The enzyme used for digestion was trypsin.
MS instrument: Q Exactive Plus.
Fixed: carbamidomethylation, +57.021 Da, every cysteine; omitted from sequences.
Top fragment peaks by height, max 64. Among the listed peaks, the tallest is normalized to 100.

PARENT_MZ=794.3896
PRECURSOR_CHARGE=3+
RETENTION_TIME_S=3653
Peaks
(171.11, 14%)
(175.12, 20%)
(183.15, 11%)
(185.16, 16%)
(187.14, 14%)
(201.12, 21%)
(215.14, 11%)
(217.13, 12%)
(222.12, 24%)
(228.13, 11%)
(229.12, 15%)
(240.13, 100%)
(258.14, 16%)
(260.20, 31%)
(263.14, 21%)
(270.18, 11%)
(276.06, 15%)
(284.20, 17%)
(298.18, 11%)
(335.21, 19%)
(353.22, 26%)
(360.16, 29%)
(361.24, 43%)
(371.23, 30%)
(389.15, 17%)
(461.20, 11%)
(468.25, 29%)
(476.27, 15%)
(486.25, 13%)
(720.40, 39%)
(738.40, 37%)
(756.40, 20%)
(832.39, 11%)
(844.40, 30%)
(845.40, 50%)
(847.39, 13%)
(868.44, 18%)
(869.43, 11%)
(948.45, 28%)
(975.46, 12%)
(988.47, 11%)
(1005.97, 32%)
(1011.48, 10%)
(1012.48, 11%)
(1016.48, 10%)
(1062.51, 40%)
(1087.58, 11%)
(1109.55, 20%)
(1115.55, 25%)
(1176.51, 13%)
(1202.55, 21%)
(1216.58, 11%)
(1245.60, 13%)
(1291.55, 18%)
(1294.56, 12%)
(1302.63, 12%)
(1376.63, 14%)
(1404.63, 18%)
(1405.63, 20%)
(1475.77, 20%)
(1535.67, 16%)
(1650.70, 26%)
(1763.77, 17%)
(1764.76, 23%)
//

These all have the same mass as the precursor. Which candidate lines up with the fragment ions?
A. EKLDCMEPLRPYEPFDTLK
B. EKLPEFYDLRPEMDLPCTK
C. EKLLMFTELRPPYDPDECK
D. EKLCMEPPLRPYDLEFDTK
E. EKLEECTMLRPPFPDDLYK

Result: A, EKLDCMEPLRPYEPFDTLK. Matched ions (b and y): 15 for A, 4 for B, 4 for C, 4 for D and 4 for E.

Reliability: almost certain
Labelled peaks: 260.20 -> y2 +LK; 361.24 -> y3 +T; 476.27 -> y4 +D; 720.40 -> y6 +PF; 1012.48 -> y8 +YE; 1109.55 -> y9 +P; 1475.77 -> y12 +PLR; 738.40 -> y12^2+; 868.44 -> y14^2+ +ME; 948.45 -> y15^2+ +C; 1005.97 -> y16^2+ +D; 1062.51 -> y17^2+ +L; 258.14 -> b2 +EK; 371.23 -> b3 +L; 486.25 -> b4 +D; 240.13 -> b2-18; 353.22 -> b3-18; 468.25 -> b4-18; 187.14 -> internal-TL-28; 201.12 -> internal-LD-28; 215.14 -> internal-TL; 229.12 -> internal-LD; 276.06 -> internal-DC; 360.16 -> internal-PFD; 389.15 -> internal-LDC; 461.20 -> internal-PFDT; 756.40 -> internal-PLRPYE